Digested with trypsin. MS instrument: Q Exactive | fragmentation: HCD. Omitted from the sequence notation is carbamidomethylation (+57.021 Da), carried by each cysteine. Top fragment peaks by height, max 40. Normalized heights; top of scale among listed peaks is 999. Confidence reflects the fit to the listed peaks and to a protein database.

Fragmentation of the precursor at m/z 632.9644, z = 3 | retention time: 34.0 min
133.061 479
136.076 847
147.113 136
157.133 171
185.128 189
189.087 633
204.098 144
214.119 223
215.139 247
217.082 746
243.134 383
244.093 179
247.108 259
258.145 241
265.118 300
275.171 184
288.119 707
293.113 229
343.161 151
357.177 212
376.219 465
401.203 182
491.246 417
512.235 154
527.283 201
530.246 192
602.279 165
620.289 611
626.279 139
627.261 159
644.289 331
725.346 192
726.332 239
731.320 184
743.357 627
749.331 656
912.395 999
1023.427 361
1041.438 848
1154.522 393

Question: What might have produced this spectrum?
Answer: SEALENVLEYEEDTQK (99%)

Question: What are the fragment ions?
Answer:
136.076 immonium Y
147.113 y1
157.133 int AL-CO
185.128 int AL
189.087 a2
214.119 int NV
215.139 int LE-CO
217.082 b2
243.134 int LE
244.093 int EN
258.145 y2-NH3
265.118 int EY-CO
275.171 y2
288.119 b3
293.113 int EY
343.161 int ENV
357.177 int LEN
376.219 y3
401.203 b4
491.246 y4
512.235 b5-H2O
530.246 b5
602.279 y5-H2O
620.289 y5
626.279 b6-H2O
627.261 b6-NH3
644.289 b6
725.346 b7-H2O
726.332 b7-NH3
731.320 y6-H2O
743.357 b7
749.331 y6
912.395 y7
1023.427 y8-H2O
1041.438 y8
1154.522 y9

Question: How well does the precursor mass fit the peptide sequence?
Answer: Taking 632.9618 as the calculated m/z, the error equals +4.1 ppm.

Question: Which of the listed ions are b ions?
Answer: b2, b3, b4, b5, b6 and b7.

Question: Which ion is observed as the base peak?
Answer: m/z 912.395 corresponds to y7, i.e. the last 7 residues (YEEDTQK), charge 1+.

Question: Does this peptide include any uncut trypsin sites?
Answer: Zero missed sites.